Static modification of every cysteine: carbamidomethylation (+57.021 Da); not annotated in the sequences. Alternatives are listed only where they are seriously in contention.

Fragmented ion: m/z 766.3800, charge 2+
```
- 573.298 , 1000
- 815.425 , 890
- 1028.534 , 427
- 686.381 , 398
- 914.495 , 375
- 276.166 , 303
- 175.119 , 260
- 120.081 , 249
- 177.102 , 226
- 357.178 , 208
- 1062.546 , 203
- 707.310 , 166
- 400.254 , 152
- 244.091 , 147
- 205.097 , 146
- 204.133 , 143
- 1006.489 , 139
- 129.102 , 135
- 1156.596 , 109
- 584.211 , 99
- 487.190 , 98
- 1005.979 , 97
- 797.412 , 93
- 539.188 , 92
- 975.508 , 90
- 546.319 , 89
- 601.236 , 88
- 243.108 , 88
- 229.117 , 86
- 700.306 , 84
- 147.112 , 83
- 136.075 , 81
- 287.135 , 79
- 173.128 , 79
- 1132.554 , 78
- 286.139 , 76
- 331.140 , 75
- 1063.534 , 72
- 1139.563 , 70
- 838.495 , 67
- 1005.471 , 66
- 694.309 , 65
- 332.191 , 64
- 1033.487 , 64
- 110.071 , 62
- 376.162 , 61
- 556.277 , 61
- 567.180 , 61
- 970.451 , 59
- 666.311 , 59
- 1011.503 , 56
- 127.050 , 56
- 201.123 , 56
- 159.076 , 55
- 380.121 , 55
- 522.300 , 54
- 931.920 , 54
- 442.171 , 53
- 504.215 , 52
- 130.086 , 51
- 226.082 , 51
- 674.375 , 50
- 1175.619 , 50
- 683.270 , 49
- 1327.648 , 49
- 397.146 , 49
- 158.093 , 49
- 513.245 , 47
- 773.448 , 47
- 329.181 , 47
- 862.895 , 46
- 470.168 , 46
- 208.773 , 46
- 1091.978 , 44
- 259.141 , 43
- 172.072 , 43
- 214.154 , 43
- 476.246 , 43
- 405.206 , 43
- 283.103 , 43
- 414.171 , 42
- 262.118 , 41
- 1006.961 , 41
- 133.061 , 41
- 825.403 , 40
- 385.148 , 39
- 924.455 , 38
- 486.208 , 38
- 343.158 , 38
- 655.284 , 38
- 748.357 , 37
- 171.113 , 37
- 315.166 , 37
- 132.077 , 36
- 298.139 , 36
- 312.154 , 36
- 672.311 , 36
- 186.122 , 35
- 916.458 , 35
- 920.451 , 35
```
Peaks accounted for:
  175.119 y1+
  276.166 y2+
  405.206 y3+
  476.246 y4+
  573.298 y5+
  686.381 y6+
  815.425 y7+
  914.495 y8+
  1028.534 y9+
  1156.596 y10+
  1327.648 y12+
  205.097 b2+
  262.118 b3+
  376.162 b4+
  504.215 b5+
  158.093 y1-NH3+
  259.141 y2-NH3+
  556.277 y5-NH3+
  797.412 y7-H2O+
  1011.503 y9-NH3+
  1139.563 y10-NH3+
  486.208 b5-H2O+
  487.190 b5-NH3+
  601.236 b6-NH3+
  700.306 b7-NH3+
  177.102 a2+
  172.072 int GN
  201.123 int VE-CO
  229.117 int VE
  243.108 int NQ
  298.139 int PAE
  343.158 int NVE
  414.171 int GNQN
  120.081 imm(F)
Likeliest peptide: GFGNQNVELPAETR
Conf.: almost certain
Mods: none; Intensity explained: 56%; Bond coverage: 12 of 13

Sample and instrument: The protease here was trypsin. Peptides were fragmented with HCD and the spectra were recorded on Q Exactive.